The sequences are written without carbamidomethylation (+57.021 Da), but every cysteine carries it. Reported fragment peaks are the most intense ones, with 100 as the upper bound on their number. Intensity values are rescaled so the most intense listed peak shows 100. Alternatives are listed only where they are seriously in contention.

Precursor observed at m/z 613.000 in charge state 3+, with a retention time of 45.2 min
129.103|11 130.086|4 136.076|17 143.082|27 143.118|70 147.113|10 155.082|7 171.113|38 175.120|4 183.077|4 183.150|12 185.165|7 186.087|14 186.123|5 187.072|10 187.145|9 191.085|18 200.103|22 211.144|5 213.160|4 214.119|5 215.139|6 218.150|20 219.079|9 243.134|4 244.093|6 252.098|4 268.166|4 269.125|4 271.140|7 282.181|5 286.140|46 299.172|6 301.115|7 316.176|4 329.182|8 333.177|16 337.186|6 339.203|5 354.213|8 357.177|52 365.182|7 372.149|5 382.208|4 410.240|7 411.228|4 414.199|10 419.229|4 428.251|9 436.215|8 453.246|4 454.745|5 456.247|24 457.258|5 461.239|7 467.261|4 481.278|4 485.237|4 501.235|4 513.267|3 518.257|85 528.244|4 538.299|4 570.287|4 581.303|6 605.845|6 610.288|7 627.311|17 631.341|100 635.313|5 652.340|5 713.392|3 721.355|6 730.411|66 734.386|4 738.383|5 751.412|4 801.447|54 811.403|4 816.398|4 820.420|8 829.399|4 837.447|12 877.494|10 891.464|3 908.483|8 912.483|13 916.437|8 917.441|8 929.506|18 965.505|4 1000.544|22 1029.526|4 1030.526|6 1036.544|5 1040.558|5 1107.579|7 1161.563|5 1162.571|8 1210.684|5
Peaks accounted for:
ion	m/z
y6+	631.341
y5+	518.257
a2+	143.118
y7+	730.411
y8+	801.447
b4+	357.177
b3+	286.140
b2+	171.113
b5+	456.247
y10+	1000.544
internal AQ	200.103
y2+	218.150
y9+	929.506
b7+	627.311
y3+	333.177
internal GQ	186.087
y9-NH3+	912.483
internal PI-CO	183.150
b9+	837.447
y1-H2O+	129.103
y1+	147.113
internal DA	187.072
internal IGQD	414.199
a5+	428.251
b9-NH3+	820.420
a4+	329.182
b10+	908.483
y4+	461.239
internal VI-CO	185.165
internal VNG	271.140
internal GQD	301.115
b12+	1107.579
internal GP	155.082
b7-NH3+	610.288
internal PIAQ	410.240
internal QAV	299.172
y12++	605.845
internal QD	244.093
internal PI	211.144
internal VN-CO	186.123
internal GQDA	372.149
b11+	1036.544
internal GPIA	339.203
internal VN	214.119
b5+ M+1	457.258
internal PIA	282.181
y12+	1210.684
y6++	316.176
internal GPI	268.166
internal NGP	269.125
internal VI	213.160
internal NGPI	382.208
b6+	570.287
y5-NH3+	501.235
internal PIAQA	481.278
y1-NH3+	130.086
b10-NH3+	891.464
Proposed sequence: AVDAVNGPIAQAVIGQDAK
How sure: 0.99
Modified residues: none
Formula: C79H133N23O27
Intensity explained: 77%
Cleavages seen: 16 of 18
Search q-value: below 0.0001
Protein match: Enolase (eno, Q7N835)
Residues: 67-85
Organism: Photorhabdus laumondii
Order not fixed by the main ion series: A1-V2, P8-I9

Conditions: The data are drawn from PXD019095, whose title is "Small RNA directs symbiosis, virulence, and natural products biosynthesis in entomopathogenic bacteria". Organism(s): Photorhabdus laumondii. The protease here was trypsin. The experiment used Q Exactive as its mass spectrometer.